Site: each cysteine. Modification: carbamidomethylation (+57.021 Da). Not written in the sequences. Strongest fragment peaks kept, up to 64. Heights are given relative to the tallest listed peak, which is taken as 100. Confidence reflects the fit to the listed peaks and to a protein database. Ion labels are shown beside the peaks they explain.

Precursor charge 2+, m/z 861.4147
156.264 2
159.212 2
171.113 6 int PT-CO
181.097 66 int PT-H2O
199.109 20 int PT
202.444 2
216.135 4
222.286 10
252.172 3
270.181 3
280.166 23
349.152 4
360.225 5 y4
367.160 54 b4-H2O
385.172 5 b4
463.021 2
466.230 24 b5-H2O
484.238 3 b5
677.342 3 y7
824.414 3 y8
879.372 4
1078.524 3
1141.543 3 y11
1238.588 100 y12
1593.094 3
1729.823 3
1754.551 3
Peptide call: DAPTVPSETFTTDGGVK (confidence 90%)
PTMs: none
Share of listed intensity explained: 80%
Bond coverage: 6 of 16
Specificity: one end was not made by the enzyme

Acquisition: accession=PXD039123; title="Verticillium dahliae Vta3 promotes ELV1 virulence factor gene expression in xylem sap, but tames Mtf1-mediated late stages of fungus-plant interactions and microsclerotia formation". Sample origin: Verticillium dahliae JR2. The study examines how the transcription factor Vta3 of the tomato wilt fungus Verticillium dahliae controls virulence genes and the regulator Mtf1. For proteomics, GFP-Trap pull-downs from the wild type, a free-GFP strain and a Vta3-GFP strain tested whether Mtf1 co-purifies with Vta3. The sample: strain: JR2; material: mycelium; medium: potato dextrose medium; time: 5 days growth; extract: GFP-Trap pull-down eluate. Digestion of the proteins employed trypsin. Analysis was carried out on Q Exactive HF. The software merged each recognised isotope cluster into one peak at charge 1.